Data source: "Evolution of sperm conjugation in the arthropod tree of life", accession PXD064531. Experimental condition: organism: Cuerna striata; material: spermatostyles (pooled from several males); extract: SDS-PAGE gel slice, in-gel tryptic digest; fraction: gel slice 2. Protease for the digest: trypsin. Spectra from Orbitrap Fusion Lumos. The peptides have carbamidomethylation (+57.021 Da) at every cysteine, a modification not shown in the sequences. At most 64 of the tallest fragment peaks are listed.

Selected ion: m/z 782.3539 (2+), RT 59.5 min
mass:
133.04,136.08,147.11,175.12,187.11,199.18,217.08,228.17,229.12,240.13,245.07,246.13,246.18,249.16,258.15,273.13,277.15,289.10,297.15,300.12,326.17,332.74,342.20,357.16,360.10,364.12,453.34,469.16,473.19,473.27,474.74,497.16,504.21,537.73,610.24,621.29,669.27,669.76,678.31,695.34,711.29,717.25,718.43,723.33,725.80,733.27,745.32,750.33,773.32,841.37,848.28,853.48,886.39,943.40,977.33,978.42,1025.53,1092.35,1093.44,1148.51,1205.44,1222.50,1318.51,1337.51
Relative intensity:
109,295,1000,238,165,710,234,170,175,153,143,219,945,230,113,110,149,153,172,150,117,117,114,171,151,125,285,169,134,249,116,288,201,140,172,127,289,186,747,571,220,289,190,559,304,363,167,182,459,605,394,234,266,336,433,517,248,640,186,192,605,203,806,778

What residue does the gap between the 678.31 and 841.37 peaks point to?
The observed gap, 163.06, agrees with the residue mass of tyrosine (Y), 163.06.

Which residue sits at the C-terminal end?
K, lysine.

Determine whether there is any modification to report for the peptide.
No, none.

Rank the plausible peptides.
* ILDEDHYGMEDVK 0.99

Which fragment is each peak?
* 136.08 = imm. Y
* 147.11 = y1
* 199.18 = a2
* 217.08 = int. DE-CO
* 228.17 = y2-H2O
* 229.12 = int. LD
* 245.07 = int. DE
* 246.18 = y2
* 342.20 = b3
* 360.10 = int. DED
* 497.16 = int. DEDH
* 537.73 = b9(2+)
* 621.29 = y5
* 669.27 = y11(2+)
* 678.31 = y6
* 695.34 = a6
* 723.33 = b6
* 725.80 = y12(2+)
* 841.37 = y7
* 886.39 = b7
* 943.40 = b8
* 978.42 = y8
* 1093.44 = y9
* 1222.50 = y10
* 1318.51 = b11
* 1337.51 = y11

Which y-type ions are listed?
y1, y2, y5, y6, y7, y8, y9, y10, y11 and y12.

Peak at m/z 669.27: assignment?
The ion y11(2+) gives the peak at m/z 669.27; it corresponds to the last 11 residues (DEDHYGMEDVK), charge 2+.

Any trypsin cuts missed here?
No site was missed.

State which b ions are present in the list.
b3, b6, b7, b8, b9 and b11.